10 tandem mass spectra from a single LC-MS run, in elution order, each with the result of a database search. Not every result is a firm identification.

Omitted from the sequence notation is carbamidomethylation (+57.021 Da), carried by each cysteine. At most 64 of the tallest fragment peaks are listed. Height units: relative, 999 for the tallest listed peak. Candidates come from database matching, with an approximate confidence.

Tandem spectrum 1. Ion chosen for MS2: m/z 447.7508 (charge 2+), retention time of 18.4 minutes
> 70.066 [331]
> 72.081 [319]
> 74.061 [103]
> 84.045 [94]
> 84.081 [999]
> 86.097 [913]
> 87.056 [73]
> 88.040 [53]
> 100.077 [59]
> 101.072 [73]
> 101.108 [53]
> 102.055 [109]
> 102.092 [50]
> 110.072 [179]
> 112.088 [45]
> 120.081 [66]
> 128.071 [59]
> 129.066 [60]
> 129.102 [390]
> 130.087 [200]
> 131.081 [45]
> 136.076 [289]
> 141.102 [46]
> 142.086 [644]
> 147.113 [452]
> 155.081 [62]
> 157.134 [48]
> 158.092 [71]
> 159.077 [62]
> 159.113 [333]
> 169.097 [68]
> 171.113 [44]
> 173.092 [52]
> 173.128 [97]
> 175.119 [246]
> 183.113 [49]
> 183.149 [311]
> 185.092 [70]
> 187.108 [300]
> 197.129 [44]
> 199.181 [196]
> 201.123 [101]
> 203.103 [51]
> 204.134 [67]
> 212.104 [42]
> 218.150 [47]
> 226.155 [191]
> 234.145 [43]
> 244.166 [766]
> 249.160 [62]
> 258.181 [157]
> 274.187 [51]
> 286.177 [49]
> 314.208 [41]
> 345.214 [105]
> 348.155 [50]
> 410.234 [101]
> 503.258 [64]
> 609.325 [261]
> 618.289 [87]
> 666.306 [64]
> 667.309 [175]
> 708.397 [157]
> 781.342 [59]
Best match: SVVYGELK
Confidence: 30%
Fragment assignments:
  72.08 imm(V)
  84.05 imm(E-H2O)
  84.08 imm(K-NH3)
  86.10 imm(L/I)
  101.11 imm(K)
  102.06 imm(E)
  129.10 y1-H2O
  130.09 y1-NH3
  136.08 imm(Y)
  147.11 y1
  159.11 a2
  169.10 b2-H2O
  187.11 b2
  258.18 a3
  286.18 b3
  609.33 y5
  708.40 y6

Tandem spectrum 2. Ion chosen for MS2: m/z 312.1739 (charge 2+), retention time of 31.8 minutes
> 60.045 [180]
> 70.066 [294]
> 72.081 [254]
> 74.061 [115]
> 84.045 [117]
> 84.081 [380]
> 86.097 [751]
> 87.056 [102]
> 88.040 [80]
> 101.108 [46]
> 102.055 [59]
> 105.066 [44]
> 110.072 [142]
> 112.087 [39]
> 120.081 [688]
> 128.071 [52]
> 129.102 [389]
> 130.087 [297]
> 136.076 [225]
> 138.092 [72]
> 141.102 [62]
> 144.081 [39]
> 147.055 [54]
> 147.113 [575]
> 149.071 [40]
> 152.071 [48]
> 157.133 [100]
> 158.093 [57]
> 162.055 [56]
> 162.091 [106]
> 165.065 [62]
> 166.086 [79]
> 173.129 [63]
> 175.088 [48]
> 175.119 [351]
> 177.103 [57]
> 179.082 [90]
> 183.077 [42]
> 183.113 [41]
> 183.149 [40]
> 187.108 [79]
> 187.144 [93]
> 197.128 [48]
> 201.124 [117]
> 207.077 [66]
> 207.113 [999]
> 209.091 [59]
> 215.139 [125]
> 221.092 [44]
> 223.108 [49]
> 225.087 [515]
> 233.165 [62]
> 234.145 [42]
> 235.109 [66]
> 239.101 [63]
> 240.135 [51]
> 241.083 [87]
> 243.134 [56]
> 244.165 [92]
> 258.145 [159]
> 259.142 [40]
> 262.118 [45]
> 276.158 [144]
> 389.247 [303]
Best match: not identified

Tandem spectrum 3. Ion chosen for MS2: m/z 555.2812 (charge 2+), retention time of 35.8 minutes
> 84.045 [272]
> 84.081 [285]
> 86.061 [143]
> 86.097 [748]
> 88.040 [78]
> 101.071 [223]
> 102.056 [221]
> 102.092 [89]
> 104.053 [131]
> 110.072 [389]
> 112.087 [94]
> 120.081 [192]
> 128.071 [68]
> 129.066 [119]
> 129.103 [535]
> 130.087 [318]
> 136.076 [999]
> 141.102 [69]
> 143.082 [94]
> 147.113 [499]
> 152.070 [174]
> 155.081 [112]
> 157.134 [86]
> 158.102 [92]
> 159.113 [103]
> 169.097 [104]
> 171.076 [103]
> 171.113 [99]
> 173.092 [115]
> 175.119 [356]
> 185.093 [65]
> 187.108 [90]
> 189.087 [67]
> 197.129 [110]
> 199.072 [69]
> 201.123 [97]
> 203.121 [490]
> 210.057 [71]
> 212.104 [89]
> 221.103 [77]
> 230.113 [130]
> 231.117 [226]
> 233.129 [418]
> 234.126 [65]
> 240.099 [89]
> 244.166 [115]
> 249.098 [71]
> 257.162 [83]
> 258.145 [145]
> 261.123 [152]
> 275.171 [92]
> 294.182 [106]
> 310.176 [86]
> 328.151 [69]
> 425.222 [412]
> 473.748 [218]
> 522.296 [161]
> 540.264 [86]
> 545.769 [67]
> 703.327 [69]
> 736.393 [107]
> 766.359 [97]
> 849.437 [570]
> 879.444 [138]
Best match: MVLSTSSEQK
Confidence: 70%
Fragment assignments:
  84.05 imm(E-H2O)
  84.08 imm(K-NH3)
  86.10 imm(L/I)
  101.07 imm(Q)
  102.06 imm(E)
  104.05 imm(M)
  129.10 y1-H2O
  130.09 y1-NH3
  147.11 y1
  203.12 a2
  231.12 b2
  257.16 y2-H2O
  258.15 y2-NH3
  275.17 y2
  766.36 y7
  879.44 y8

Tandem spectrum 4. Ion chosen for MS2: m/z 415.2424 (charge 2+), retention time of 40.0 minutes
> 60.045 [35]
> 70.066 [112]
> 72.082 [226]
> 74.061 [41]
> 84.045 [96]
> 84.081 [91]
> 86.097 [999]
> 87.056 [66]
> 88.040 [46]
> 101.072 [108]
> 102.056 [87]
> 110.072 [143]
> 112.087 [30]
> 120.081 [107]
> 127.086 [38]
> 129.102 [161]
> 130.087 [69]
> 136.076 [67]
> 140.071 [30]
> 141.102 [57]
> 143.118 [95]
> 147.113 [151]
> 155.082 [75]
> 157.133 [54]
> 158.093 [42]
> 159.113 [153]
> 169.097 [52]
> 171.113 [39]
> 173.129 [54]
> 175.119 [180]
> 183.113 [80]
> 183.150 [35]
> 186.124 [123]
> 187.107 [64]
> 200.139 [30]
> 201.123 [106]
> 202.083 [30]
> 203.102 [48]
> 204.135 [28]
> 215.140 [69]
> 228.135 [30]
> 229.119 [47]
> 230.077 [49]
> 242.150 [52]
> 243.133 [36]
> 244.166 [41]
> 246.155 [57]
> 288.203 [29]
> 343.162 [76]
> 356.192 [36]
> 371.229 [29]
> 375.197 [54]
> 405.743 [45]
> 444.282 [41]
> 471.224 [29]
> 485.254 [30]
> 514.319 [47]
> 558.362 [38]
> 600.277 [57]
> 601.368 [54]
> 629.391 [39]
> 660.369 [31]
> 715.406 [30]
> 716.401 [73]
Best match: LDNLQVK
Confidence: 50%
Fragment assignments:
  72.08 imm(V)
  84.05 imm(Q-NH3)
  84.08 imm(K-NH3)
  86.10 imm(L/I)
  87.06 imm(N)
  88.04 imm(D)
  101.07 imm(Q)
  129.10 y1-H2O
  130.09 y1-NH3
  147.11 y1
  201.12 a2
  229.12 b2
  244.17 y4++
  343.16 b3
  356.19 internal NLQ
  471.22 internal DNLQ
  601.37 y5
  716.40 y6

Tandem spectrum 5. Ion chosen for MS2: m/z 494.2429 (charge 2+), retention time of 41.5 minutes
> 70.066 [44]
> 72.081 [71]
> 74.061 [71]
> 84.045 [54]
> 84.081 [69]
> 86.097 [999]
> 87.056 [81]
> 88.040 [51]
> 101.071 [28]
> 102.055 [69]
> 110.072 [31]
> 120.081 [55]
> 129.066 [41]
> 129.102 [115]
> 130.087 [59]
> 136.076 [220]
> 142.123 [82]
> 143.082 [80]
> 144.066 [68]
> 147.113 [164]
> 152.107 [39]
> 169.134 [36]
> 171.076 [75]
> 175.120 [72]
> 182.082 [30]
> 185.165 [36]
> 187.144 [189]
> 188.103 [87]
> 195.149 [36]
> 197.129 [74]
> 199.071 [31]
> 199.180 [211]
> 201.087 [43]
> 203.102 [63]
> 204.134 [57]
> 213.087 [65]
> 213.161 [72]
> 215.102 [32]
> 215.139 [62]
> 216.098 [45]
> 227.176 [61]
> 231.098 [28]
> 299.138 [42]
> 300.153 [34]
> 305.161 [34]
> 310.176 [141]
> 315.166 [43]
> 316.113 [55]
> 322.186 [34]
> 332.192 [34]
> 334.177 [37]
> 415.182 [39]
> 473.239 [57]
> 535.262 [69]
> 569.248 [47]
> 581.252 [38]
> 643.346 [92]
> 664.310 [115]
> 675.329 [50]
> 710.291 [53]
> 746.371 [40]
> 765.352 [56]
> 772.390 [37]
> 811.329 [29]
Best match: NTEGLYYK
Confidence: 80%
Fragment assignments:
  74.06 imm(T)
  84.05 imm(E-H2O)
  84.08 imm(K-NH3)
  86.10 imm(L/I)
  87.06 a1
  102.06 imm(E)
  129.10 y1-H2O
  130.09 y1-NH3
  136.08 imm(Y)
  147.11 y1
  188.10 a2
  199.07 b2-NH3
  216.10 b2
  300.15 internal EGL
  310.18 y2
  334.18 internal GLY
  473.24 y3
  643.35 y5
  772.39 y6

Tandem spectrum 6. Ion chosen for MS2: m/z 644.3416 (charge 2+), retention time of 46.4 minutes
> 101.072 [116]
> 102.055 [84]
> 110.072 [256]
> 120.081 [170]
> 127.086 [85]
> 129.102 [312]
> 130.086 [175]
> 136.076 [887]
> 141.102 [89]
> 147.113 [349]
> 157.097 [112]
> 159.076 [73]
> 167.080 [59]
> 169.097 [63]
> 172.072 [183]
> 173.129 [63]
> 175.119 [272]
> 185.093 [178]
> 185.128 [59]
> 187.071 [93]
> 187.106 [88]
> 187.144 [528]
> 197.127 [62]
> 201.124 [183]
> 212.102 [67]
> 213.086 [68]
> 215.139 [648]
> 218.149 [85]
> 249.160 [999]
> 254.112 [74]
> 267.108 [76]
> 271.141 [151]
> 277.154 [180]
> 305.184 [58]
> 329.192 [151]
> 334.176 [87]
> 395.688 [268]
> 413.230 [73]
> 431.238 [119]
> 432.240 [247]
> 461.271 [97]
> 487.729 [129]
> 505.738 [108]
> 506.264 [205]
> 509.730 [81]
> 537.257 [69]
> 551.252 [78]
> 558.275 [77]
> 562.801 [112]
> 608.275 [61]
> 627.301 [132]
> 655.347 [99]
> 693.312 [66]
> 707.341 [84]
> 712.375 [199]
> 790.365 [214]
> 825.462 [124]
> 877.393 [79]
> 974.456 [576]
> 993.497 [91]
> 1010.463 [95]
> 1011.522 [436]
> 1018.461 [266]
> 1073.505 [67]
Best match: unassigned

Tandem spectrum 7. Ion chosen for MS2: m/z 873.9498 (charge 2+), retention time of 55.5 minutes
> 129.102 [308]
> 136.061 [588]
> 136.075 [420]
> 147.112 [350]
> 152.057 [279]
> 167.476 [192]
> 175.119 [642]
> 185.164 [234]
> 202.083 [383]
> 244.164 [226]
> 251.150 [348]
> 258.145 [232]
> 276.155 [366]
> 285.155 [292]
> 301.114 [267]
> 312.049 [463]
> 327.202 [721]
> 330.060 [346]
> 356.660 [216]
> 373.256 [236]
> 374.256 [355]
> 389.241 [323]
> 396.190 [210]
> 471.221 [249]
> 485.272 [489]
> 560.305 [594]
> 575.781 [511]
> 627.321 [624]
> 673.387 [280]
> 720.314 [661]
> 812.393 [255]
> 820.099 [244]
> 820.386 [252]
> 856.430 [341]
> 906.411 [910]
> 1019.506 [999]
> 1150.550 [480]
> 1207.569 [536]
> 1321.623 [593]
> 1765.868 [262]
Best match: unassigned

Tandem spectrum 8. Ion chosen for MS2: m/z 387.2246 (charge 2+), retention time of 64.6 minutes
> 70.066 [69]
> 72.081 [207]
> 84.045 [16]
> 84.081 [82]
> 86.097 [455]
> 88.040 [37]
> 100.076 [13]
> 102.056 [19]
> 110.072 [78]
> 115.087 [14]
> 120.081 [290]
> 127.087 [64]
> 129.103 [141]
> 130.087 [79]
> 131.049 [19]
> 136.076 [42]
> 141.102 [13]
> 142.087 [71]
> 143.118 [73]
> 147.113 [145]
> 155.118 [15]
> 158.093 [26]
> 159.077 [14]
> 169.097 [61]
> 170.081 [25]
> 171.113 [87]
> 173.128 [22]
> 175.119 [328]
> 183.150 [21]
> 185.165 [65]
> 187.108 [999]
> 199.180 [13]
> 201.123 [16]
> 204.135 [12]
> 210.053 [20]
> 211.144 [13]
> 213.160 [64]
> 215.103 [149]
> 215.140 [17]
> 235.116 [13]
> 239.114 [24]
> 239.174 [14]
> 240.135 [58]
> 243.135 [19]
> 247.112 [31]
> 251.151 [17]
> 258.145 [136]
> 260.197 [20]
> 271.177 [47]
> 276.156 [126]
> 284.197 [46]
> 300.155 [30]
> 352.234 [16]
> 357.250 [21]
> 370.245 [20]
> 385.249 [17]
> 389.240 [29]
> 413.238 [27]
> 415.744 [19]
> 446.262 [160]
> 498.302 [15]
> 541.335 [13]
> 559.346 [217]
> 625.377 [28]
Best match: DVLGIEK
Confidence: 85%
Modifications: none
Bonds covered: 5 of 6
Source protein: TPR_REGION domain-containing protein (ddl-3, Q9XW00)
Order taken from the database: D1-V2
Fragment assignments:
  72.08 imm(V)
  84.05 imm(E-H2O)
  84.08 imm(K-NH3)
  86.10 imm(L/I)
  88.04 a1
  102.06 imm(E)
  129.10 y1-H2O
  130.09 y1-NH3
  143.12 internal LG-CO
  147.11 y1
  171.11 internal LG
  185.17 internal VL-CO
  187.11 a2
  213.16 internal VL
  215.10 b2
  215.14 internal IE-CO
  243.14 internal IE
  258.15 y2-H2O
  276.16 y2
  284.20 internal LGI
  300.16 internal GIE
  389.24 y3
  413.24 internal LGIE
  446.26 y4
  541.34 y5-H2O
  559.35 y5

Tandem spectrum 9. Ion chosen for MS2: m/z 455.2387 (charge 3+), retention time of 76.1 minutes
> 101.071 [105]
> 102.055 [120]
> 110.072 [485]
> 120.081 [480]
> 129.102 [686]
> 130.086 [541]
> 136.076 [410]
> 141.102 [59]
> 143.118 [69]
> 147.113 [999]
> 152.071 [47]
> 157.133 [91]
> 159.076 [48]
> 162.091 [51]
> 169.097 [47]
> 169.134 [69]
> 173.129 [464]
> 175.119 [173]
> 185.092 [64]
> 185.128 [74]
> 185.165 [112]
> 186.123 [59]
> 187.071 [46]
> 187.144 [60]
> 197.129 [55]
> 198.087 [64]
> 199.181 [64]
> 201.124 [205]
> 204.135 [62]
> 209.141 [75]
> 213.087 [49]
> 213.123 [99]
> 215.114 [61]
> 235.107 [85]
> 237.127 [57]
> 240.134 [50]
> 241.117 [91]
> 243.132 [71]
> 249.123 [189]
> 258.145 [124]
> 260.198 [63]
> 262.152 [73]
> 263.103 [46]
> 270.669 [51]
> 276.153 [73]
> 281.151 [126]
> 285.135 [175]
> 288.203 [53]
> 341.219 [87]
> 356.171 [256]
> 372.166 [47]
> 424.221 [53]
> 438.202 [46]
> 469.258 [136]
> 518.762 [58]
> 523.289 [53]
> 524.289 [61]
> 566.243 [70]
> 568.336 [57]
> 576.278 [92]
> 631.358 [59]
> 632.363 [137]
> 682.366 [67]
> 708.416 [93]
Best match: no peptide assigned

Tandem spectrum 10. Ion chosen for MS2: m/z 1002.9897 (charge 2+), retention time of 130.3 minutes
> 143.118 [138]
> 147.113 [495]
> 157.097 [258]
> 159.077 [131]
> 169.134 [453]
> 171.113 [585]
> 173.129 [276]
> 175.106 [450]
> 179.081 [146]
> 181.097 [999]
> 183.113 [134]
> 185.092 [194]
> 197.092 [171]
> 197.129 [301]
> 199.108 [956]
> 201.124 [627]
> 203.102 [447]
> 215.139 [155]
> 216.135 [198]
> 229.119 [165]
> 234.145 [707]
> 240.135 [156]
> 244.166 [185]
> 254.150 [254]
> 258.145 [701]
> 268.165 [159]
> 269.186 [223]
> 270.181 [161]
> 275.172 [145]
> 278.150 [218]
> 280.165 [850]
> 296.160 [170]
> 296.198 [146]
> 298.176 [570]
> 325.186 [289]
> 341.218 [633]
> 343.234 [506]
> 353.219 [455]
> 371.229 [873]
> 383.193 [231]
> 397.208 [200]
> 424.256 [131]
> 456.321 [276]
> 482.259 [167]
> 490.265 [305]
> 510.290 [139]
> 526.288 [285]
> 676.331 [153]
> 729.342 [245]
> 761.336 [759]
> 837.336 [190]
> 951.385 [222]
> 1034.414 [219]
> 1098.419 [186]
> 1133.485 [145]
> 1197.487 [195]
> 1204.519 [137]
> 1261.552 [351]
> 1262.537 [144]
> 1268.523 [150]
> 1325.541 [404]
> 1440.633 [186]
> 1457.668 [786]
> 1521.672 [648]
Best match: none found

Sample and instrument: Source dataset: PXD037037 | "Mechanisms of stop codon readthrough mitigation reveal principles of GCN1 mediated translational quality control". The study covers Caenorhabditis elegans and Homo sapiens. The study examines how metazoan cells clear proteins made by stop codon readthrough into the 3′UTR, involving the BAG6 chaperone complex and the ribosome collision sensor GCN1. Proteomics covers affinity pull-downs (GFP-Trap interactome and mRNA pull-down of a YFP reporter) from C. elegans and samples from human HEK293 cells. Cleaved with trypsin. MS2 spectra: HCD, acquired on Q Exactive HF.